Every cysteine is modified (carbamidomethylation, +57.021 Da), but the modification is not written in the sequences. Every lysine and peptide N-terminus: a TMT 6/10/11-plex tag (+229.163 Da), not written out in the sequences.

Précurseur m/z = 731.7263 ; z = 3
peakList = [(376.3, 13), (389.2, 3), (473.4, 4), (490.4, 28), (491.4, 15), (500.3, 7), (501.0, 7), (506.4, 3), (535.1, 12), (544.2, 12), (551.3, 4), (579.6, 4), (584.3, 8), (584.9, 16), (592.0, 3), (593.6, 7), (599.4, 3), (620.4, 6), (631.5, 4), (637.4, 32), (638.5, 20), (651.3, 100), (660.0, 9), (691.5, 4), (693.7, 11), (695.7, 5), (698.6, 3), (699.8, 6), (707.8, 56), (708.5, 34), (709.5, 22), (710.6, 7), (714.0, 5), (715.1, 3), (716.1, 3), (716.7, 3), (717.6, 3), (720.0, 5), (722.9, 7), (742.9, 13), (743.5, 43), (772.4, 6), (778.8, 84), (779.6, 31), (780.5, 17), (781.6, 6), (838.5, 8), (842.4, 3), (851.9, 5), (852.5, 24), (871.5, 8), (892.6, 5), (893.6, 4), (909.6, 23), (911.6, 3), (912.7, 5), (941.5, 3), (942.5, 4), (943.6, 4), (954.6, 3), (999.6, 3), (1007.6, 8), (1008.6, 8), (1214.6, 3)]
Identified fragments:
651.3  b_9^2+
778.8  b_12^2+
707.8  b_10^2+
743.5  b_11^2+
708.5  y_4
637.4  y_3
779.6  y_5
490.4  y_2
852.5  b_13^2+
909.6  b_14^2+
780.5  y_5 isotope
584.9  b_8-H2O^2+
376.3  y_1
544.2  b_7^2+
1007.6  y_7
871.5  b_5
772.4  b_4
620.4  y_3-NH3
892.6  y_6
473.4  y_2-NH3
506.4  b_2
Leading candidate: FEEHVQ[Deamidated]SVDIAAFNK (0.75) or FEEHVQSVDIAAFN[Deamidated]K (0.05) or anything else (0.20)
Same sequence; the site is what is uncertain.

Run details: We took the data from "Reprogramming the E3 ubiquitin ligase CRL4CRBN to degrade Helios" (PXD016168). The sample analysed here came from Homo sapiens. Sample details: run type: fraction series; strain: Jurkat; material: cells; health: T-cell acute lymphoblastic leukemia cell line; time: 4 hours; tmt channels: vehicle (DMSO) x3, ALV1 1 µM, ALV2 1 µM; fraction: 22. Digest: trypsin. MS/MS on Orbitrap Fusion Lumos, fragmentation by CID. MS2 resolution: low (0.5 m/z tolerance).